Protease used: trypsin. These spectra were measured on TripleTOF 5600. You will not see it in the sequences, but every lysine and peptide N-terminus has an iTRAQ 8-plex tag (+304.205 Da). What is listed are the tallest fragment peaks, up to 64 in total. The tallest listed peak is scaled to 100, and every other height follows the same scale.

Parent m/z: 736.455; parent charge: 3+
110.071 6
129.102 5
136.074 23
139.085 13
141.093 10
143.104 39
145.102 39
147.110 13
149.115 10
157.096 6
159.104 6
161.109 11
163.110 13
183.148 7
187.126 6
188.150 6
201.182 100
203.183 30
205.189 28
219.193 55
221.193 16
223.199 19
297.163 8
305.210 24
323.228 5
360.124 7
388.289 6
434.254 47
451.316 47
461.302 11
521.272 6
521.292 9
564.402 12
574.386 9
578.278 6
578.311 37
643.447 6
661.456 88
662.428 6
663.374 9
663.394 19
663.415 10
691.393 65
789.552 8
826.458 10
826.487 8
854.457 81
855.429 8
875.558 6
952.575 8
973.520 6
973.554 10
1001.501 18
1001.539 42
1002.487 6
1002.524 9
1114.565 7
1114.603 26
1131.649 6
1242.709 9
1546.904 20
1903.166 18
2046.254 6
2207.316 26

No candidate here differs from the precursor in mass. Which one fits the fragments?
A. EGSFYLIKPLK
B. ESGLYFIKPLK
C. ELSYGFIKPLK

B
The number of matched b and y ions is 8 for A, 11 for B and 8 for C.

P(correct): 0.99
Peak identities: 136.074 immonium Y | 305.210 tag ion | 434.254 b1 | 451.316 y1 | 521.292 b2 | 564.402 y2 | 578.311 b3 | 643.447 y3-H2O | 661.456 y3 | 663.394 a4 | 691.393 b4 | 826.458 a5 | 854.457 b5 | 1001.539 b6 | 1114.603 b7 | 1546.904 b8